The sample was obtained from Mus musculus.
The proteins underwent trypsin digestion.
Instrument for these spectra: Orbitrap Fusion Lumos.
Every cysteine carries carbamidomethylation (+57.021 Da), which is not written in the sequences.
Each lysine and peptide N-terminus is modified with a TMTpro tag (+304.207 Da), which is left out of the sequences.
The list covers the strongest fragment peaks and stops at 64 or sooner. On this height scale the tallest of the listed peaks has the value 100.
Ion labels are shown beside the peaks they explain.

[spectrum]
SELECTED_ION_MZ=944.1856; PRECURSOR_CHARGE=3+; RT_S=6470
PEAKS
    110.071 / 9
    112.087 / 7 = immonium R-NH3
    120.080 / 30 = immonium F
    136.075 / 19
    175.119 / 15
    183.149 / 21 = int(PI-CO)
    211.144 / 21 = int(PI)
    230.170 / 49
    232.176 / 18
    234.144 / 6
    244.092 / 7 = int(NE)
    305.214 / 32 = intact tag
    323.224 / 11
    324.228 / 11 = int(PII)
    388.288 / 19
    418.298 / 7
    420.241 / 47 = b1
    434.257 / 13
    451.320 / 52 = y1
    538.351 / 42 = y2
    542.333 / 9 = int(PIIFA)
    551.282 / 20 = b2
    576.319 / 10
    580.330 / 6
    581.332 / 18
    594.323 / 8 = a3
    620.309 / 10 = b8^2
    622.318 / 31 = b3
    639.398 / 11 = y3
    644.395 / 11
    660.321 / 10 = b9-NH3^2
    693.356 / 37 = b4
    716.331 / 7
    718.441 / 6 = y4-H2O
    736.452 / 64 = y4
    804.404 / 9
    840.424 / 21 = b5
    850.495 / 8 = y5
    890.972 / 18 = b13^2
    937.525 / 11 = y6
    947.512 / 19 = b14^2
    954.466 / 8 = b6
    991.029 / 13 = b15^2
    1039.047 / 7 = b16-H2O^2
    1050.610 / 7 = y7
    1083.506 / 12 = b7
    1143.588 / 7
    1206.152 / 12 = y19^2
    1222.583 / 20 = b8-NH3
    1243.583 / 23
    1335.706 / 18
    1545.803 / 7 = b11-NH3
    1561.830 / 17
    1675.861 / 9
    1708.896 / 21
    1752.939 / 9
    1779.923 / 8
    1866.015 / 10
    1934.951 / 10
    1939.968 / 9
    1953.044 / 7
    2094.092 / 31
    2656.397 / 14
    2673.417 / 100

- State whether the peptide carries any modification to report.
  No, nothing to report.

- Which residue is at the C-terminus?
  K, that is, lysine.

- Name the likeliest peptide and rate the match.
  DMAAFNERPIIFALSNPTSK
Estimated confidence: 0.99

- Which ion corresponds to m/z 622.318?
  It is b3 at m/z 622.318: the first 3 residues (DMA), charge 1+.

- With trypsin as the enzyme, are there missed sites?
  No missed cleavages.